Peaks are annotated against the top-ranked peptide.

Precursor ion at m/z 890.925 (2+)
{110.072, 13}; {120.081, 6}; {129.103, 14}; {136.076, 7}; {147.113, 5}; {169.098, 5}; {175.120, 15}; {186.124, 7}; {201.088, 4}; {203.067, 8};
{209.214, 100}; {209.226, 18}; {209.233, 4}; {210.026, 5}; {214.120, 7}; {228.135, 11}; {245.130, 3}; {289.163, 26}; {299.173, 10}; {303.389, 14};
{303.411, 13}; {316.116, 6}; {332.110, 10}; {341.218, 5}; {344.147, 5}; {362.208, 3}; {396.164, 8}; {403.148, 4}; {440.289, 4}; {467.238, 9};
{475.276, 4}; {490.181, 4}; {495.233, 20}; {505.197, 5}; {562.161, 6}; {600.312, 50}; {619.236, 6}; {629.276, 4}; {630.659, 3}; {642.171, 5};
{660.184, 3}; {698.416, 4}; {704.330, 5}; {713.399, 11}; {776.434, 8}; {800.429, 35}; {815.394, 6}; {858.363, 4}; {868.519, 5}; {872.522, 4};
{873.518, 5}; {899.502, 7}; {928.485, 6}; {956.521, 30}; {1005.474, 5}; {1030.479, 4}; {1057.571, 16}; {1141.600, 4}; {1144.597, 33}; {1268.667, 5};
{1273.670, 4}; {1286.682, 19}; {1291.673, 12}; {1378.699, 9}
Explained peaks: [(175.120, "y1 +R"), (289.163, "y3 +GG"), (600.312, "y6 +PVD"), (713.399, "y7 +L"), (800.429, "y8 +S"), (899.502, "y9 +V"), (956.521, "y10 +G"), (1057.571, "y11 +T"), (1144.597, "y12 +S"), (1291.673, "y13 +F"), (1378.699, "y14 +S"), (203.067, "b2 +SD"), (332.110, "b3 +E"), (403.148, "b4 +A"), (490.181, "b5 +S"), (1273.670, "y13-H2O"), (619.236, "b6-H2O"), (201.088, "internal EA"), (316.116, "internal DEA"), (120.081, "imm. F")]
Match: SDEASFSTGVSLPVDGGR
Estimated probability: 0.99
Monoisotopic mass: 1779.8275 Da; Explained intensity: 43%; Bonds covered: 13 of 17; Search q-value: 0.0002; Measured neutral mass: 1779.835 Da

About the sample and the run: Taxonomy: Drosophila melanogaster. Peptides were produced with trypsin as the protease. Fragmentation: HCD.